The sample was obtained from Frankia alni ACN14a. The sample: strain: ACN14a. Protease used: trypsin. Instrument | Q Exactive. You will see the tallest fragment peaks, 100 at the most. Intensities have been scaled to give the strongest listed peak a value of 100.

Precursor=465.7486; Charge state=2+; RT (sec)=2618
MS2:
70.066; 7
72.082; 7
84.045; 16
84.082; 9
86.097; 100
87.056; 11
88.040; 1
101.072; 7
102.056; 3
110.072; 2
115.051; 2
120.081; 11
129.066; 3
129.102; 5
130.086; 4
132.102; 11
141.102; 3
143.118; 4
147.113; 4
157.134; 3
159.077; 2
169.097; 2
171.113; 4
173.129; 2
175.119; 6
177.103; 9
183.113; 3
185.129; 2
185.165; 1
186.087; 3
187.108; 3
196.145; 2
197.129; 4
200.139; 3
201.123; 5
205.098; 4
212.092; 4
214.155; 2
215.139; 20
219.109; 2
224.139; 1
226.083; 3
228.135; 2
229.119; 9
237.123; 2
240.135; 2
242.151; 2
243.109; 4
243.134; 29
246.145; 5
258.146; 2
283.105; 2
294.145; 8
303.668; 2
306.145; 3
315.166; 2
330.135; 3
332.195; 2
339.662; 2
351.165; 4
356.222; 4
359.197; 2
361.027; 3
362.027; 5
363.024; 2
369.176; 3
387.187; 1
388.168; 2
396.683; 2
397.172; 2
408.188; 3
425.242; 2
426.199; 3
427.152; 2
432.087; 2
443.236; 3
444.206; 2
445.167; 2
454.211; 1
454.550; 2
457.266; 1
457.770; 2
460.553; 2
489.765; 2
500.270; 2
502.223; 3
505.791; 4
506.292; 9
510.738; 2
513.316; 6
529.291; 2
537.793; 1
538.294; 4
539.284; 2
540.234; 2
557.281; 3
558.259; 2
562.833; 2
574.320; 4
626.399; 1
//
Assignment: IELSGGQNL [high, 98%]
Modifications: none; Molecular formula: C39H67N11O15; Precursor error: +0.9 ppm; Bond coverage: 5 of 8; Organism: Frankia alni; Order not shown by the fragments: I1-E2, S4-G5, G6-Q7
Peak assignments:
84.045	imm. E-H2O
86.097	imm. L/I
87.056	imm. N
101.072	imm. Q
102.056	imm. E
132.102	y1+
215.139	a2+
228.135	y2-H2O+
229.119	y2-NH3+
240.135	int. LSG-H2O
243.109	int. GGQ
243.134	b2+
246.145	y2+
258.146	int. LSG
315.166	int. LSGG
356.222	b3+
387.187	int. ELSG
425.242	b4-H2O+
500.270	b5+
539.284	b6-H2O+
558.259	y6-NH3+